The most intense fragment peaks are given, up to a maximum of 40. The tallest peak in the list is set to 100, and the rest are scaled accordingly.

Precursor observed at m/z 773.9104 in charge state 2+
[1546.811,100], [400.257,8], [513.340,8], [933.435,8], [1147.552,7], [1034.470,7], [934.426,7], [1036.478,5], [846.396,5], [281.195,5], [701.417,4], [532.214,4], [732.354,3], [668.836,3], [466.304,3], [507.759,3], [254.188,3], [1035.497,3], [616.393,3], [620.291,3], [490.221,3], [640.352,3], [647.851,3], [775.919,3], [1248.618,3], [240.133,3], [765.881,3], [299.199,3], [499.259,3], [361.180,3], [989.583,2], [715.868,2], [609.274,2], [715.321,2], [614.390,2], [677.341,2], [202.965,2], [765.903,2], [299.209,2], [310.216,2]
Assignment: GKLTLTSNLEEEGR
P(correct): 99%
Could also be: none
Modified residues: none
Elemental formula: C64H111N19O25
Monoisotopic mass: 1545.7999 Da
Error: +4.1 ppm
Intensity explained: 70%
From protein: Translation initiation factor IF-2 (infB, Q57AA0)
Position in protein: 335-348
Species: Brucella abortus
Measured neutral mass: 1545.806 Da
Order not fixed by the main ion series: G1-L3, L9-E10, E12-R14
Interpreted peaks: 281.195 (b3-H2O+), 299.209 (b3+), 361.180 (y3+), 400.257 (b4+), 490.221 (y4+), 513.340 (b5+), 614.390 (b6+), 701.417 (b7+), 715.321 (y6-NH3+), 732.354 (y6+), 846.396 (y7+), 933.435 (y8+), 1034.470 (y9+), 1147.552 (y10+), 1248.618 (y11+), 1546.811 (prec+)

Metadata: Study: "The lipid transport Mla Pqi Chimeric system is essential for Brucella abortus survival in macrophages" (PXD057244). The sample originates from Brucella abortus. Conditions of this sample: material: cell lysate; extract: Strep-tag affinity pull-down of MpcA (MagStrep XT beads). Protein digestion was performed with trypsin. Mass spectrometer: timsTOF Pro.